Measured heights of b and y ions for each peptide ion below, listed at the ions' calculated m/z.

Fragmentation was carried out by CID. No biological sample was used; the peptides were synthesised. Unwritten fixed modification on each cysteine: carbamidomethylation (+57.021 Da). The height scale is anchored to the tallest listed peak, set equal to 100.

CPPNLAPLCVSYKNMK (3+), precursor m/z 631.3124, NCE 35
(258.091, 3) <b2>;(278.153, 1) <y2>;(355.143, 2) <b3>;(385.697, 3) <y6(2+)>
(392.196, 1) <y3>;(435.231, 2) <y7(2+)>;(469.186, 1) <b4>;(515.246, 4) <y8(2+)>
(520.291, 2) <y4>;(582.270, 4) <b5>;(620.315, 37) <y10(2+)>;(653.308, 5) <b6>
(655.833, 25) <y11(2+)>;(683.354, 2) <y5>;(712.375, 11) <y12(2+)>;(750.360, 2) <b7>
(750.871, 2) <b13(2+)>;(769.397, 6) <y13(2+)>;(770.387, 7) <y6>;(807.892, 1) <b14(2+)>
(817.923, 100) <y14(2+)>;(863.444, 2) <b8>;(866.450, 5) <y15(2+)>;(869.455, 3) <y7>
(873.412, 3) <b15(2+)>;(1023.475, 1) <b9>;(1029.486, 2) <y8>;(1122.543, 1) <b10>
(1142.570, 1) <y9>;(1239.622, 2) <y10>;(1310.660, 1) <y11>;(1372.639, 1) <b12>
(1423.744, 1) <y12>

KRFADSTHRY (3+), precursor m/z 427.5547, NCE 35
(182.081, 5) <y1>;(238.124, 27) <y3(2+)>;(252.158, 5) <b4(2+)>;(285.203, 4) <b2>
(288.648, 16) <y4(2+)>;(309.672, 23) <b5(2+)>;(332.164, 100) <y5(2+)>;(338.182, 19) <y2>
(389.678, 4) <y6(2+)>;(403.711, 19) <b7(2+)>;(472.241, 8) <b8(2+)>;(475.241, 44) <y3>
(498.730, 10) <y8(2+)>;(503.309, 6) <b4>;(550.291, 7) <b9(2+)>;(576.289, 11) <y4>
(618.336, 44) <b5>;(663.321, 18) <y5>;(705.368, 1) <b6>;(778.348, 2) <y6>

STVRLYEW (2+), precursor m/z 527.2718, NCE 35
(189.087, 5) <b2>;(205.097, 36) <y1>;(279.174, 1) <b5(2+)>;(288.155, 1) <b3>
(334.140, 12) <y2>;(360.706, 1) <b6(2+)>;(425.227, 6) <b7(2+)>;(433.232, 4) <y6(2+)>
(444.257, 8) <b4>;(483.756, 1) <y7(2+)>;(497.203, 9) <y3>;(557.341, 15) <b5>
(610.287, 5) <y4>;(720.404, 49) <b6>;(766.388, 6) <y5>;(849.446, 100) <b7>
(865.457, 10) <y6>;(966.504, 1) <y7>

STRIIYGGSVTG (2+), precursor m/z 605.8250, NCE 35
(177.087, 5) <y2>;(189.087, 1) <b2>;(276.155, 2) <y3>;(345.188, 4) <b3>
(363.187, 1) <y4>;(396.224, 1) <b7(2+)>;(420.209, 1) <y5>;(424.735, 1) <b8(2+)>
(458.272, 3) <b4>;(468.251, 3) <b9(2+)>;(477.230, 11) <y6>;(511.785, 15) <y10(2+)>
(517.785, 14) <b10(2+)>;(562.309, 1) <y11(2+)>;(568.309, 100) <b11(2+)>;(571.356, 31) <b5>
(640.294, 24) <y7>;(734.420, 24) <b6>;(753.378, 3) <y8>;(791.441, 5) <b7>
(848.462, 6) <b8>;(866.462, 2) <y9>;(935.495, 11) <b9>;(1022.563, 4) <y10>
(1034.563, 51) <b10>;(1123.611, 1) <y11>;(1135.611, 1) <b11>

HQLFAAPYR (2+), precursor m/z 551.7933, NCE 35
(263.642, 1) <b4(2+)>;(266.125, 37) <b2>;(289.158, 1) <y5(2+)>;(334.679, 1) <b6(2+)>
(338.182, 1) <y2>;(362.692, 6) <y6(2+)>;(379.209, 12) <b3>;(383.206, 1) <b7(2+)>
(419.235, 1) <y7(2+)>;(435.235, 26) <y3>;(464.737, 1) <b8(2+)>;(506.272, 25) <y4>
(526.277, 9) <b4>;(577.309, 29) <y5>;(597.314, 8) <b5>;(668.352, 11) <b6>
(724.378, 78) <y6>;(765.404, 1) <b7>;(837.462, 100) <y7>;(928.468, 3) <b8>
(965.520, 46) <y8>

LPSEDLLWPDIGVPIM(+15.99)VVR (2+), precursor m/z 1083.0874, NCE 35
(373.256, 1) <y3>;(427.219, 1) <b4>;(500.305, 1) <y9(2+)>;(520.291, 1) <y4>
(542.246, 4) <b5>;(606.344, 1) <y11(2+)>;(633.375, 1) <y5>;(655.330, 6) <b6>
(699.384, 1) <y12(2+)>;(730.428, 18) <y6>;(755.926, 1) <y13(2+)>;(768.414, 10) <b7>
(812.468, 1) <y14(2+)>;(829.496, 2) <y7>;(869.982, 1) <y15(2+)>;(886.518, 14) <y8>
(934.503, 1) <y16(2+)>;(954.493, 31) <b8>;(999.602, 10) <y9>;(1026.545, 1) <y18(2+)>
(1051.546, 10) <b9>;(1114.629, 2) <y10>;(1166.573, 4) <b10>;(1211.682, 100) <y11>
(1279.657, 6) <b11>;(1336.678, 1) <b12>;(1397.761, 28) <y12>;(1435.747, 8) <b13>
(1510.845, 5) <y13>;(1532.800, 1) <b14>;(1623.929, 2) <y14>;(1645.884, 1) <b15>
(1738.956, 1) <y15>;(1792.919, 1) <b16>;(1867.999, 1) <y16>;(1891.987, 1) <b17>
(1955.031, 1) <y17>;(1991.056, 1) <b18>

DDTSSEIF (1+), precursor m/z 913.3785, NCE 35
(279.170, 1) <y2>;(332.109, 1) <b3>;(408.213, 1) <y3>;(419.141, 1) <b4>
(495.245, 1) <y4>;(506.173, 1) <b5>;(582.277, 2) <y5>;(635.216, 21) <b6>
(683.325, 2) <y6>;(748.300, 100) <b7>;(798.352, 2) <y7>

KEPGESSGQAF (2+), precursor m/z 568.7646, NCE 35
(166.086, 5) <y1>;(237.123, 19) <y2>;(258.145, 9) <b2>;(271.134, 1) <b5(2+)>
(355.198, 1) <b3>;(358.167, 1) <b7(2+)>;(365.182, 1) <y3>;(412.219, 2) <b4>
(422.203, 4) <y4>;(450.707, 7) <b9(2+)>;(486.225, 100) <b10(2+)>;(509.235, 5) <y5>
(541.262, 31) <b5>;(596.267, 18) <y6>;(628.294, 7) <b6>;(715.326, 7) <b7>
(725.310, 1) <y7>;(772.347, 4) <b8>;(782.332, 1) <y8>;(879.384, 81) <y9>
(900.406, 41) <b9>;(971.443, 21) <b10>;(1008.427, 1) <y10>

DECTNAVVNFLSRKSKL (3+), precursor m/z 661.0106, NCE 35
(238.166, 1) <y4(2+)>;(245.077, 7) <b2>;(260.197, 3) <y2>;(316.216, 1) <y5(2+)>
(347.229, 1) <y3>;(405.107, 4) <b3>;(416.274, 1) <y7(2+)>;(475.324, 1) <y4>
(489.808, 1) <y8(2+)>;(506.155, 19) <b4>;(546.830, 5) <y9(2+)>;(596.364, 15) <y10(2+)>
(620.198, 1) <b5>;(631.425, 2) <y5>;(645.898, 12) <y11(2+)>;(681.417, 10) <y12(2+)>
(691.235, 2) <b6>;(718.457, 1) <y6>;(738.438, 23) <y13(2+)>;(753.854, 3) <b13(2+)>
(788.962, 57) <y14(2+)>;(790.304, 15) <b7>;(831.541, 1) <y7>;(861.417, 19) <b15(2+)>
(868.977, 100) <y15(2+)>;(889.372, 1) <b8>;(925.465, 8) <b16(2+)>;(933.499, 1) <y16(2+)>
(978.609, 1) <y8>;(1003.415, 1) <b9>;(1092.652, 1) <y9>;(1150.483, 1) <b10>
(1191.721, 1) <y10>;(1263.567, 1) <b11>;(1290.789, 1) <y11>;(1506.701, 1) <b13>

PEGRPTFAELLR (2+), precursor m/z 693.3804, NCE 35
(227.103, 1) <b2>;(284.124, 1) <b3>;(288.203, 1) <y2>;(393.201, 1) <b7(2+)>
(401.287, 8) <y3>;(425.245, 1) <y7(2+)>;(428.719, 1) <b8(2+)>;(440.225, 7) <b4>
(473.771, 2) <y8(2+)>;(493.241, 3) <b9(2+)>;(530.330, 1) <y4>;(537.278, 1) <b5>
(549.783, 4) <b10(2+)>;(551.822, 2) <y9(2+)>;(580.333, 100) <y10(2+)>;(601.367, 2) <y5>
(606.325, 1) <b11(2+)>;(638.326, 1) <b6>;(644.854, 1) <y11(2+)>;(748.435, 2) <y6>
(785.394, 1) <b7>;(849.483, 1) <y7>;(856.431, 1) <b8>;(946.536, 26) <y8>
(985.474, 11) <b9>;(1098.558, 3) <b10>;(1102.637, 1) <y9>;(1159.658, 1) <y10>
(1211.642, 6) <b11>

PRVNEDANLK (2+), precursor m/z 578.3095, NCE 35
(254.161, 6) <b2>;(260.197, 11) <y2>;(280.656, 1) <y5(2+)>;(298.661, 1) <b5(2+)>
(345.177, 1) <y6(2+)>;(353.230, 2) <b3>;(356.175, 3) <b6(2+)>;(374.240, 7) <y3>
(391.693, 3) <b7(2+)>;(402.198, 1) <y7(2+)>;(445.277, 80) <y4>;(448.715, 18) <b8(2+)>
(451.733, 1) <y8(2+)>;(467.272, 5) <b4>;(505.257, 13) <b9(2+)>;(529.783, 4) <y9(2+)>
(560.304, 30) <y5>;(596.315, 14) <b5>;(689.346, 2) <y6>;(711.342, 100) <b6>
(782.379, 19) <b7>;(803.389, 3) <y7>;(896.422, 53) <b8>;(902.458, 10) <y8>
(1009.506, 47) <b9>;(1058.559, 1) <y9>